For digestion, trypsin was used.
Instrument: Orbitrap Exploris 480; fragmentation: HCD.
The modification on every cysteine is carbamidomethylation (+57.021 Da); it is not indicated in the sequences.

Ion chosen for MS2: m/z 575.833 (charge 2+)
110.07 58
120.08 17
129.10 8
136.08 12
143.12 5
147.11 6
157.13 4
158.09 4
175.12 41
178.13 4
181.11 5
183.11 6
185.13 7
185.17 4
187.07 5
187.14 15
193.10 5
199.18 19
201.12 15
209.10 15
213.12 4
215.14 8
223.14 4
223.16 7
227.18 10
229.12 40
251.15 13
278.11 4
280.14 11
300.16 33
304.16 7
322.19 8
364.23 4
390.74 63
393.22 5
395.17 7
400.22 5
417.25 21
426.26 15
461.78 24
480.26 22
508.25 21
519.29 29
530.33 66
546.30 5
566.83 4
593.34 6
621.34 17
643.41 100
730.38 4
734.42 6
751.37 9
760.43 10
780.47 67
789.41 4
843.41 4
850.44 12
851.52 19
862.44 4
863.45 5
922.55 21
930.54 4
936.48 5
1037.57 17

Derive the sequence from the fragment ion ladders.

Precursor (2+) at m/z 575.833: neutral mass 1149.651 Da.

y series | from C-terminus | start H2O + H+ (19.018):
y1 175.12: +156.10 = R
y2 304.16: +129.04 = E
y3 417.25: +113.09 = L/I
y4 530.33: +113.08 = L/I
y5 643.41: +113.08 = L/I
y6 780.47: +137.06 = H
y8 922.55: +142.08 = maybe A + A
y9 1037.57: +115.02 = D
What remains between the final y ion and the whole peptide (MH+)? 113.09 = L/I

b series (read from the N-terminus; start 1.007, a proton):
b2 229.12: +228.11 = a mass that would fit D + L/I, or E + V, or M + P
b3 300.16: +71.04 = A
b5 508.25: +208.09 = a mass that would fit A + H
b6 621.34: +113.09 = L/I
b7 734.42: +113.08 = L/I
What remains between the final b ion and the whole peptide (MH+, less water)? 398.23 = unidentified residues

Joining the ladders at b 300.16 and y 780.47: 71.04 = A

The matching sequence is LDAAHLILER, which has a calculated mass of 1149.651 Da. The masses do not tell L from I, so that choice is not read from the ladders.

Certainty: very high, 99%
Annotation: 110.07 -> imm H, 158.09 -> y1-NH3, 175.12 -> y1, 181.11 -> internal AH-CO, 187.07 -> internal DA, 199.18 -> internal LI-CO, 201.12 -> a2, 209.10 -> internal AH, 223.16 -> internal HL-CO, 227.18 -> internal LI, 229.12 -> b2, 251.15 -> internal HL, 280.14 -> internal AAH, 300.16 -> b3, 304.16 -> y2, 322.19 -> internal AHL, 364.23 -> internal HLI, 390.74 -> y6^2, 393.22 -> internal AAHL, 395.17 -> internal DAAH, 400.22 -> y3-NH3, 417.25 -> y3, 426.26 -> y7^2, 461.78 -> y8^2, 480.26 -> a5, 508.25 -> b5, 519.29 -> y9^2, 530.33 -> y4, 566.83 -> parent-H2O^2, 593.34 -> a6, 621.34 -> b6, 643.41 -> y5, 734.42 -> b7, 780.47 -> y6, 922.55 -> y8, 1037.57 -> y9